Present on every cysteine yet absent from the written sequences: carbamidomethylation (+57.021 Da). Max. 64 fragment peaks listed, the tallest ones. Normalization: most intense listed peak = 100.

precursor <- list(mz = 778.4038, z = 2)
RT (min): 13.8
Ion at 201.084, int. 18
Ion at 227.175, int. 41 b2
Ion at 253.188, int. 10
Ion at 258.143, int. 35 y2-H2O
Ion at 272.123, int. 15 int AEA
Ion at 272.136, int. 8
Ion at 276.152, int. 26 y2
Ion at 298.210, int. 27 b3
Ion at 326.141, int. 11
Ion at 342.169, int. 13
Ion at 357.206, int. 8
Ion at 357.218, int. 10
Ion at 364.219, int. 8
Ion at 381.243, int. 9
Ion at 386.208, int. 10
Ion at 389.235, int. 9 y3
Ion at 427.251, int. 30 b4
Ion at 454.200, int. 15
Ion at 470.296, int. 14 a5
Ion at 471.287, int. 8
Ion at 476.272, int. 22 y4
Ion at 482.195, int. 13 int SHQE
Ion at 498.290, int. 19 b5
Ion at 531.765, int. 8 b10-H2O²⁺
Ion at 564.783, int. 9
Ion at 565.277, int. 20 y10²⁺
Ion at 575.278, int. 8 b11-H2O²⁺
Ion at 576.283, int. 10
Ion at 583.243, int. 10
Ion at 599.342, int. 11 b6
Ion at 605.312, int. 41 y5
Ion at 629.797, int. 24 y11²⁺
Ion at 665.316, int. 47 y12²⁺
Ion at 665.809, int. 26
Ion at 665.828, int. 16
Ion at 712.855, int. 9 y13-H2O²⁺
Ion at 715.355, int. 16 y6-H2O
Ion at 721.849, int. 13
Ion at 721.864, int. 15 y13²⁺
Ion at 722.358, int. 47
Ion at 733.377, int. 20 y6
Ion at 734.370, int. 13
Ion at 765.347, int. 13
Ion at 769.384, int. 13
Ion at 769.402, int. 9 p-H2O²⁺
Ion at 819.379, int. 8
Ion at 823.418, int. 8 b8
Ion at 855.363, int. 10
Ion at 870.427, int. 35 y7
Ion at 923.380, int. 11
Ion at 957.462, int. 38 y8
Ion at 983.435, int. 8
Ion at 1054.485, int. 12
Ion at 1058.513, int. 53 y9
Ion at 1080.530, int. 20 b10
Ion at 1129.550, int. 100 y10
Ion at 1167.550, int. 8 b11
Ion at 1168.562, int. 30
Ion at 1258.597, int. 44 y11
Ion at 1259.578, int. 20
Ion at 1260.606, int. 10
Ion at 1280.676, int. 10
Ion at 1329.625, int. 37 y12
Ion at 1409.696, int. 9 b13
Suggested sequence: LLAEATSHQESIEK (99%)
Theoretical neutral mass: 1554.7890 Da
Precursor mass error: +2.6 ppm
Matched intensity: 66%
Backbone bonds with an ion: 13 of 13
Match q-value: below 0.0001
Source protein: Nesprin-1 (Syne1, Q6ZWR6)
Residues: 5361-5374
Organism: Mus musculus
Order not fixed by the main ion series: none

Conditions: Sample: Mus musculus. Sample details: material: spleen macrophages; health: beta-thalassemia; genotype: Hbbth3/+ (heterozygous beta1/beta2 globin deletion). Protein cleavage by trypsin. Measured on timsTOF Pro 2.